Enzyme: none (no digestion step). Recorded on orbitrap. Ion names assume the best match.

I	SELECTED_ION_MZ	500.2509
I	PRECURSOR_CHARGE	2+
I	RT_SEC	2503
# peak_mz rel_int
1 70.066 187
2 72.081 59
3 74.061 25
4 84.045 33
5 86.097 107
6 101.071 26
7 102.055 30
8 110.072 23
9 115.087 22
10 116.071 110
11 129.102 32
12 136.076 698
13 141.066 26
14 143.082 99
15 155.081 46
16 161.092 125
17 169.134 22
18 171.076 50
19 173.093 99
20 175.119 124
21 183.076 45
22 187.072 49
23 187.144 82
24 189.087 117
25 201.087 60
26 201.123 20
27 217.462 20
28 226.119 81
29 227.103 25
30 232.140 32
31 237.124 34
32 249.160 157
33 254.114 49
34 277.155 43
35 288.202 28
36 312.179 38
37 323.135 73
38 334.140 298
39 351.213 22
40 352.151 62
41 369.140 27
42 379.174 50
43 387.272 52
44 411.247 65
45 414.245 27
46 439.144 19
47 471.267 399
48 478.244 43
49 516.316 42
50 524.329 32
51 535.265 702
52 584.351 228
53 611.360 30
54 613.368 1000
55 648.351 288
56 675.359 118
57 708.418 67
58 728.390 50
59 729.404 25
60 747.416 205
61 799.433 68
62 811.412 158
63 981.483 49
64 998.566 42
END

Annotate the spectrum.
{"72.081": "imm. V", "74.061": "imm. T", "86.097": "imm. L/I", "136.076": "imm. Y", "161.092": "a2", "171.076": "b2-H2O", "175.119": "y1", "189.087": "b2", "232.140": "y2", "249.160": "int. YL-CO", "277.155": "int. YL", "334.140": "b3-H2O", "352.151": "b3", "379.174": "y3", "414.245": "y4-CH4SO", "471.267": "y5-CH4SO", "478.244": "y4", "535.265": "y5", "584.351": "y6-CH4SO", "648.351": "y6", "747.416": "y7-CH4SO", "811.412": "y7"}

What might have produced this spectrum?
STYLGVM[Oxidation]GR 0.99

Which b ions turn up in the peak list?
b2 and b3.